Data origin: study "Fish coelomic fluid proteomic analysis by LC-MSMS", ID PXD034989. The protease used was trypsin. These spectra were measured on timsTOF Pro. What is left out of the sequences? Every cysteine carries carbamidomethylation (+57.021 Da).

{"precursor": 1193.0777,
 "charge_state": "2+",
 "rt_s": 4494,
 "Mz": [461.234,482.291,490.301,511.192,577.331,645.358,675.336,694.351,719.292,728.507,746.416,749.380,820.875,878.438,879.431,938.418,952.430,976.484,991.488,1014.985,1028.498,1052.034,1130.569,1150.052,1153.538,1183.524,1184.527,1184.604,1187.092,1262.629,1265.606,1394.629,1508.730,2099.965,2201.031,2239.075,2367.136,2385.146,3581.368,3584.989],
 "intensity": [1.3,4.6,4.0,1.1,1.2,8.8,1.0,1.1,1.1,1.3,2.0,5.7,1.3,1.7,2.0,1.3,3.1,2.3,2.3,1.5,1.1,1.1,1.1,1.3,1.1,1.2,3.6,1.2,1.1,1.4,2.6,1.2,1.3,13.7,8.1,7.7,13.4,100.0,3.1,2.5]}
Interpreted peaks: 2385.146 (precursor), 2099.965 (y(19)), 645.358 (b(6)), 2201.031 (y(20)), 2239.075 (b(21)), 749.380 (y(7)), 482.291 (b(5)), 490.301 (y(4)), 952.430 (y(17) 2+), 1265.606 (b(12)), 976.484 (b(9)), 746.416 (b(7)), 878.438 (y(8)), 1262.629 (y(12)), 461.234 (int(TPVY)), 1394.629 (b(13)), 577.331 (y(5)), 1130.569 (b(11)-CH4SO), 675.336 (y(6)-NH3)
Likeliest peptide: IATPVYTTEM(ox)AAELEGDSPVFK
Match confidence: 99%
Also possible: none in contention
Elemental formula: C106H165N23O37S
Theoretical neutral mass: 2384.1457 Da
Backbone bonds with an ion: 14 of 21
Protein match: Vitellogenin domain-containing protein (LOC110529382, A0A8C7PBK7)
Observed mass: 2384.141 Da
Order taken from the database: I1-A2, P4-V5, T8-E9, G16-D17, P19-F21